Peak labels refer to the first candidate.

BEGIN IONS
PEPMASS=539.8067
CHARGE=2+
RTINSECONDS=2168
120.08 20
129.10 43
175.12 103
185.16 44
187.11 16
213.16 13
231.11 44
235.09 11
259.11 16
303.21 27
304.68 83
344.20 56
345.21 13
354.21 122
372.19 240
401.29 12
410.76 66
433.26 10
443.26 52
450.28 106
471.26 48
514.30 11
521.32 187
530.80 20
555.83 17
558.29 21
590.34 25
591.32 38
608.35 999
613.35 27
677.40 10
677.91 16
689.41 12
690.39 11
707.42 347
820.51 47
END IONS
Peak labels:
175.12 y1 +R
303.21 y2 +K
450.28 y3 +F
521.32 y4 +A
608.35 y5 +S
304.68 y5++
707.42 y6 +V
354.21 y6++
820.51 y7 +L
410.76 y7++
259.11 b2 +[-17.0265]-QF
372.19 b3 +L
471.26 b4 +V
558.29 b5 +S
433.26 y3-NH3
590.34 y5-H2O
591.32 y5-NH3
689.41 y6-H2O
690.39 y6-NH3
345.21 y6-H2O++
231.11 a2
344.20 a3
443.26 a4
530.80 prec-H2O++
185.16 internal LV-CO
187.11 internal VS
213.16 internal LV
120.08 imm(F)
Proposed peptide: [-17.0265]-QFLVSAFKR
How sure: 99%
Also possible: n/a
Monoisotopic mass: 1077.5971 Da
Precursor error: +1.6 ppm
Backbone bonds with an ion: 7 of 8
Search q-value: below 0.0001
Protein: Uncharacterized protein (Amuc_0126, B2ULS6)
Protein positions: 647-655
Protein's organism: Akkermansia muciniphila
Stretches of unproven order: Q1-F2

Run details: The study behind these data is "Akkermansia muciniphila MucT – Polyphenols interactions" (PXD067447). Sample source (organism): Akkermansia muciniphila ATCC BAA-835. Conditions of this sample: strain: MucT (ATCC BAA-835); material: cells; medium: basal medium; treatment: vehicle control; time: 21 h. Peptides were generated by digestion with trypsin. Measured on Orbitrap Exploris 480 (HCD).